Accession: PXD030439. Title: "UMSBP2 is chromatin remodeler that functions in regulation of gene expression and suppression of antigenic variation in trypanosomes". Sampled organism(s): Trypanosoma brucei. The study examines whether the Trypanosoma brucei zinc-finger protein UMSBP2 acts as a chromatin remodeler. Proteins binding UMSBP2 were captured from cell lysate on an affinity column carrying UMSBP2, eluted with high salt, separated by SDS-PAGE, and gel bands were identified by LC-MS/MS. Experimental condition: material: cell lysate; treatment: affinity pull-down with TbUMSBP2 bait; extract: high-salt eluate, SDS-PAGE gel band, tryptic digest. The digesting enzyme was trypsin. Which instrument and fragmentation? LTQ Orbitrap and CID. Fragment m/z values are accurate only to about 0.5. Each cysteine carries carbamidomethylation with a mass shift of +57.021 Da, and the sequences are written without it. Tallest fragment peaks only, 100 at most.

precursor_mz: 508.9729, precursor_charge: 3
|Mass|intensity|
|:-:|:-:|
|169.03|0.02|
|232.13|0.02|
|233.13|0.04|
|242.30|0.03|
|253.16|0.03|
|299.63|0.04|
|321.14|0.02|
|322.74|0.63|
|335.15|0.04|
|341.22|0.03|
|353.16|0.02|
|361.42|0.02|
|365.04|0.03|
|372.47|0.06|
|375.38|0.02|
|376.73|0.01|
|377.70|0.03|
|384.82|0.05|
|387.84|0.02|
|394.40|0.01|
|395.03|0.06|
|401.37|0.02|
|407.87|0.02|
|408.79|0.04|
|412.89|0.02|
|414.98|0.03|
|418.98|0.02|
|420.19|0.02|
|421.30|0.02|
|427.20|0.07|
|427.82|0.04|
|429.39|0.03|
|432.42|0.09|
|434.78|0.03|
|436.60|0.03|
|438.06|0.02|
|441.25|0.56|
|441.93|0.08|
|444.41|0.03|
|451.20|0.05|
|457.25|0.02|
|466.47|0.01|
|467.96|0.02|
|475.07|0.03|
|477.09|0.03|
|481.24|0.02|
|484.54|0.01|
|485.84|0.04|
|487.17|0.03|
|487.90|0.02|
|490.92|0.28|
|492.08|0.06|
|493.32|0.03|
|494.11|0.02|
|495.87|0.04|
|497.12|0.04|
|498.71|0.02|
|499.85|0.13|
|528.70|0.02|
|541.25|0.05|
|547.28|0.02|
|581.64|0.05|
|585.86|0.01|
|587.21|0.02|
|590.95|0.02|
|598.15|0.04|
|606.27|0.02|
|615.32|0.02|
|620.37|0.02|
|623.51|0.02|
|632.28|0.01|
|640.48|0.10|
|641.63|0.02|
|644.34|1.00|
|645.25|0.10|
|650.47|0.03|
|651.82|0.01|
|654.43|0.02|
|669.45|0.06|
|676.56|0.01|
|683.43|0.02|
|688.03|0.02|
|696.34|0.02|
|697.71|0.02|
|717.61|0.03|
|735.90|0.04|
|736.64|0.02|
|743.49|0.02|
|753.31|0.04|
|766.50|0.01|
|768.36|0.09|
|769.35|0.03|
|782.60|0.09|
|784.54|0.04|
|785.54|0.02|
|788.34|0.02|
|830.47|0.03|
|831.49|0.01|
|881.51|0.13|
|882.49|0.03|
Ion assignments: 322.74 is y6^2 | 432.42 is b8-H2O^2 | 441.25 is b8^2 | 547.28 is y5 | 644.34 is y6 | 645.25 is y6 13C | 669.45 is b6 | 743.49 is y7 | 782.60 is b7 | 881.51 is b8 | 882.49 is b8 13C
Best match: IKNELALVPAESLK
Confidence: highly likely, 90%
Theoretical neutral mass: 1523.8923 Da
Explained intensity: 48%
Residues the ladder does not order: I1-A6, A10-K14